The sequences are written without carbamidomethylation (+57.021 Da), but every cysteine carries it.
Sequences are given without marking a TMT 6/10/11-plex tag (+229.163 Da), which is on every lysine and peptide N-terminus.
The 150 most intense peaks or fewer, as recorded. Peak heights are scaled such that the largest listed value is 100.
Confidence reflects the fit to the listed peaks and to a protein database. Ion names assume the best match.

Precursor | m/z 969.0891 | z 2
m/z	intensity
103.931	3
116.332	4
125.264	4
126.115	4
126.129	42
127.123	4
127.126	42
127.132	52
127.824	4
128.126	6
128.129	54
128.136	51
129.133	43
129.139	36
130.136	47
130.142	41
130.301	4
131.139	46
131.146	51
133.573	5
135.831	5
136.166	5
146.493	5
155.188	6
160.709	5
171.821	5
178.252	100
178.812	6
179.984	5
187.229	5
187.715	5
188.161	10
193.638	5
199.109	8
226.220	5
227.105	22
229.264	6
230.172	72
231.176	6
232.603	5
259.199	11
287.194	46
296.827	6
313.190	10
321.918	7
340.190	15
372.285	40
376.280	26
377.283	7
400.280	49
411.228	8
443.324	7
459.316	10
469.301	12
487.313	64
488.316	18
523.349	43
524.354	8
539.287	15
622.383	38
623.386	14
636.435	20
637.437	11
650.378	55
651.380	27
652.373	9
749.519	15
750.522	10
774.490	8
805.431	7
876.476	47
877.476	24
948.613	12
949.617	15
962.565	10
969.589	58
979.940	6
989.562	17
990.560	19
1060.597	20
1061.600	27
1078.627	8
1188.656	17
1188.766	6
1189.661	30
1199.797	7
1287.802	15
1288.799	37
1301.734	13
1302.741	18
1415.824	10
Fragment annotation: 126.129 reporter, 127.123 reporter, 127.126 reporter, 127.132 reporter, 128.126 reporter, 128.129 reporter, 128.136 reporter, 129.133 reporter, 129.139 reporter, 130.136 reporter, 130.142 reporter, 131.139 reporter, 131.146 reporter, 199.109 internal PE-CO, 227.105 internal PE, 230.172 whole tag, 231.176 whole tag M+1, 259.199 a1, 287.194 b1, 313.190 internal LAQ, 340.190 internal PEL, 372.285 a2, 376.280 y1, 377.283 y1 M+1, 400.280 b2, 411.228 internal PELA, 459.316 a3, 469.301 b3-H2O, 487.313 b3, 488.316 b3 M+1, 523.349 y2, 524.354 y2 M+1, 539.287 internal PELAQ, 622.383 a4, 623.386 a4 M+1, 636.435 y3, 637.437 y3 M+1, 650.378 b4, 651.380 b4 M+1, 652.373 internal PELAQL, 749.519 y4, 750.522 y4 M+1, 876.476 b6, 877.476 b6 M+1, 948.613 y6, 989.562 b7, 990.560 b7 M+1, 1060.597 b8, 1188.656 b9, 1287.802 y9, 1301.734 b10, 1302.741 b10 M+1
Top hit: GISYPELAQLIFK
Confidence: 0.99
Molecular formula: C87[13C]8H151N17[15N]2O23 | Error: +10.2 ppm | Explained intensity: 75% | Bonds covered: 11 of 12 | Protein: Threonine synthase (Dhaf_3053, B8G015) | Taxon: Desulfitobacterium hafniense | Residues whose order the peaks leave open: P5-E6

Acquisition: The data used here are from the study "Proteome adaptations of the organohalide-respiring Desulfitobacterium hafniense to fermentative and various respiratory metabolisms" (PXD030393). Sample source (organism): Desulfitobacterium hafniense DCB-2. Sample details: strain: DCB-2; material: cells; extract: OFF-Gel peptide fraction; fraction: 07. Digestion of the proteins employed trypsin. Spectra were acquired by HCD fragmentation; the instrument was Orbitrap Fusion Lumos.